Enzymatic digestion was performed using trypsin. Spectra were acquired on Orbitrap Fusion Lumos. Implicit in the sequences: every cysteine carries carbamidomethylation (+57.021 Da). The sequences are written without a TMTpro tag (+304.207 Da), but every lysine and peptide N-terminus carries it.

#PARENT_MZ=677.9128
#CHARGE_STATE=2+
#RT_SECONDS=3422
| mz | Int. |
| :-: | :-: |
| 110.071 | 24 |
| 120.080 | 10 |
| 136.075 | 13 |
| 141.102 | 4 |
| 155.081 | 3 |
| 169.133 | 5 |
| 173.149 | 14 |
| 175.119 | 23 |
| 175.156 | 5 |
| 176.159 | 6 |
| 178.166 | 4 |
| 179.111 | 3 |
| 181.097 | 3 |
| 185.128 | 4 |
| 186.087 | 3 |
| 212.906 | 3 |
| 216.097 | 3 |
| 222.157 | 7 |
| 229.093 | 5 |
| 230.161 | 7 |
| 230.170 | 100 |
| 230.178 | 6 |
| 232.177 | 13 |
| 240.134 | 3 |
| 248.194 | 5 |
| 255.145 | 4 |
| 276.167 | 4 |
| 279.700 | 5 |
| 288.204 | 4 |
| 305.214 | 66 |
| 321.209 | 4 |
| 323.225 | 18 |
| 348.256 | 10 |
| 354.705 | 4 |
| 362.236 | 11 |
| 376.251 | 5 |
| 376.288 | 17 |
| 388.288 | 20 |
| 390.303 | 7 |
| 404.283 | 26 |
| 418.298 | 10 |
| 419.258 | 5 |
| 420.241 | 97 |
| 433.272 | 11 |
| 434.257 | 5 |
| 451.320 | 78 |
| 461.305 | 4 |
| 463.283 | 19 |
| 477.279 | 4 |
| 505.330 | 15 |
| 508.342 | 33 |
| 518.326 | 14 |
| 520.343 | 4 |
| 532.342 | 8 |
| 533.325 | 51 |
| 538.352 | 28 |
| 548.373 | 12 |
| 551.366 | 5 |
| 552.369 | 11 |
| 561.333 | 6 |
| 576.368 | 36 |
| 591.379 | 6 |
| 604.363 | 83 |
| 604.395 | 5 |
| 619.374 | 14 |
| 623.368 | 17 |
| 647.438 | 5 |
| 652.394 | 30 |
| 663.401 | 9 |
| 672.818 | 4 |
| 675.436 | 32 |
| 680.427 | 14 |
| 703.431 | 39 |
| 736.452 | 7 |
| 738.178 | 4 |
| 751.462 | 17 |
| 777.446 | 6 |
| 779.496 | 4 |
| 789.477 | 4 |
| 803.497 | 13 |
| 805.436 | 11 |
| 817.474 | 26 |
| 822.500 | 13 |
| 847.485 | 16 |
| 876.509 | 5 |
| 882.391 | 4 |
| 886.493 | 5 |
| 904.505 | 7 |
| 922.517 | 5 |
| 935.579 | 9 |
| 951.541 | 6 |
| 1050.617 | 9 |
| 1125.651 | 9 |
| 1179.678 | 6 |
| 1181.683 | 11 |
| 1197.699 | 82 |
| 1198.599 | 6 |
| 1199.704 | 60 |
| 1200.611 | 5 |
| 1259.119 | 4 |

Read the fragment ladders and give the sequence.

Precursor (2+) at m/z 677.9128: neutral mass 1353.811 Da.

y-ion ladder, read starting at the C-terminus, from H2O plus a proton (19.018):
y1 451.320: +432.302 = K(+304.21)
y2 538.352: +87.032 = S
y3 652.394: +114.042 = N
y4 751.462: +99.068 = V
y5 822.500: +71.038 = A
y6 935.579: +113.079 = L/I
Delta mass, final y ion to intact peptide (MH+): 419.24 = D with the terminal +304.21

b ladder, read from the N-terminal end, beginning with a proton (1.007):
b1 420.241: +419.234 = D with the terminal +304.21
b2 533.325: +113.084 = L/I
b3 604.363: +71.038 = A
b4 703.431: +99.068 = V
b5 817.474: +114.043 = N
b6 904.505: +87.031 = S
From the last b ion to the whole peptide (MH+, less water): 432.30 = K(+304.21)

The peptide matched here is DLAVNSK; its mass is calculated as 1353.811 Da. The mass differences alone cannot distinguish L from I.

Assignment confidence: high
Fragment matches: y1 451.32, y2 538.35, y3 652.39, y4 751.46, y5 822.50, y6 935.58, b1 420.24, b2 533.33, b3 604.36, b4 703.43, b5 817.47, b6 904.51, y2-H2O 520.34, b6-H2O 886.49, a2 505.33, a3 576.37, a4 675.44, a5 789.48, a6 876.51, tag ion 305.21